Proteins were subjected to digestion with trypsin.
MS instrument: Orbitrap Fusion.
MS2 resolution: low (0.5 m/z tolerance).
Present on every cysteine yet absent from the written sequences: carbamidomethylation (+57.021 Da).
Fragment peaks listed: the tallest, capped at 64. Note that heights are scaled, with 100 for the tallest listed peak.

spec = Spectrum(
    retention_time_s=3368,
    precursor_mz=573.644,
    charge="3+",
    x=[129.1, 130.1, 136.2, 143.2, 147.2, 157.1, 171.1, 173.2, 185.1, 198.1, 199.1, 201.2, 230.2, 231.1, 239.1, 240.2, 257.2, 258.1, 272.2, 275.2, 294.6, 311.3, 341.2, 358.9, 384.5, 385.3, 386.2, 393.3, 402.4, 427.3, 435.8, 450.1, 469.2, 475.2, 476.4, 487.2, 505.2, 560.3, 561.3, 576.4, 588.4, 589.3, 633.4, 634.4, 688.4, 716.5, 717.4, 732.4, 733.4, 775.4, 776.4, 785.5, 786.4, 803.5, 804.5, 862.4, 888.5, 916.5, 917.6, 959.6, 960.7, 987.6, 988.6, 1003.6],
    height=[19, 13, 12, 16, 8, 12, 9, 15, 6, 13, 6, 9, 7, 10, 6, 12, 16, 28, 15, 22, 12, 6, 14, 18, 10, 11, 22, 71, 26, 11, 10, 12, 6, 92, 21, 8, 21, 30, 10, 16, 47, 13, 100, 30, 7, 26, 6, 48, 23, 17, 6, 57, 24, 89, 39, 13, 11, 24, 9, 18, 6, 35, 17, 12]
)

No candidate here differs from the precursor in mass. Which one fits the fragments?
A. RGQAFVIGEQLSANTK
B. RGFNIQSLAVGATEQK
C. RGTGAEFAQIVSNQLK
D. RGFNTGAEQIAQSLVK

B, sequence RGFNIQSLAVGATEQK.

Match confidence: 0.99
Marked peaks: y1 at 147.2, y2 at 275.2, y4 at 505.2, y5 at 576.4, y6 at 633.4, y7 at 732.4, y10 at 1003.6, b4 at 475.2, b5 at 588.4, b5(2+) at 294.6, b6 at 716.5, b6(2+) at 358.9, b9 at 987.6, y2-H2O at 257.2, y3-H2O at 386.2, y4-H2O at 487.2, b7-H2O at 785.5, a5 at 560.3, a6 at 688.4, a7 at 775.4, a1 or y1-H2O at 129.1, y8-H2O(2+) or b7-H2O(2+) at 393.3, y8(2+) or b7(2+) at 402.4, y8 or b7 at 803.5, y9 or b8 at 916.5, b4 13C at 476.4, b5 13C at 589.3, y6 13C at 634.4, b6 13C at 717.4, y7 13C at 733.4, b9 13C at 988.6